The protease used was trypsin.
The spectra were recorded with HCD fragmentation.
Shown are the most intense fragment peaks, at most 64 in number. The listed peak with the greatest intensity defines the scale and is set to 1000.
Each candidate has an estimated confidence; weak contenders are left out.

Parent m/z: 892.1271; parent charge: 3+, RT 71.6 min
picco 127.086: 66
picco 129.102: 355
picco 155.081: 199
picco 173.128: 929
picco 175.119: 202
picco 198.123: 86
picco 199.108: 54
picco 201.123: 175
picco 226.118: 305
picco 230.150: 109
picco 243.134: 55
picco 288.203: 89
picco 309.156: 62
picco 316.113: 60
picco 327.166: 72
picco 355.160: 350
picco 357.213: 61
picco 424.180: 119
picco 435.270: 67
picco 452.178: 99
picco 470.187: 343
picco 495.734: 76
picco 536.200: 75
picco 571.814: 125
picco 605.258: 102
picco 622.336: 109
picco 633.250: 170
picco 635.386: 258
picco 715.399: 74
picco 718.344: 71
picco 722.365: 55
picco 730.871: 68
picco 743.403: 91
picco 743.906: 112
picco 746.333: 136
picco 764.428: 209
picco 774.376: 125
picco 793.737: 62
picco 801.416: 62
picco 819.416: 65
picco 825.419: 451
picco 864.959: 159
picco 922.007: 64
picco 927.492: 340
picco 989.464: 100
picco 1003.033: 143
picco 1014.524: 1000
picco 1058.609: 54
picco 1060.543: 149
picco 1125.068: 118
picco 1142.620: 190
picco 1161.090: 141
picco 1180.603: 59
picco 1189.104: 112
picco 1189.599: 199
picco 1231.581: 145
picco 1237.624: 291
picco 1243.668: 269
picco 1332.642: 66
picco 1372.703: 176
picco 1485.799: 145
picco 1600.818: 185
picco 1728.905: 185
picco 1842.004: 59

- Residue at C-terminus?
  Arginine [R].

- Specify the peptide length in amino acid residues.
  A total of 23 residues.

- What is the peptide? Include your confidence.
  #1 SLPGAEDYIKDLETKSYESLFIR [firm, 99%]

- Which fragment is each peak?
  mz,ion
127.086,PG-CO internal
155.081,PG internal
173.128,a2
175.119,y1
201.123,b2
226.118,PGA internal
230.150,TK internal
243.134,LE internal
288.203,y2
316.113,AED internal
355.160,PGAE internal
357.213,IKD internal
435.270,y3
470.187,PGAED internal
571.814,y9 2+
622.336,y10 2+
633.250,PGAEDY internal
635.386,y5
743.403,y12 2+
743.906,y12 2+ isotope
764.428,y6
825.419,y21 3+
864.959,y14 2+
927.492,y7
1003.033,y16 2+
1014.524,y8
1060.543,y17 2+
1125.068,y18 2+
1142.620,y9
1189.104,y20 2+
1189.599,y20 2+ isotope
1237.624,y21 2+
1243.668,y10
1372.703,y11
1485.799,y12
1600.818,y13
1728.905,y14
1842.004,y15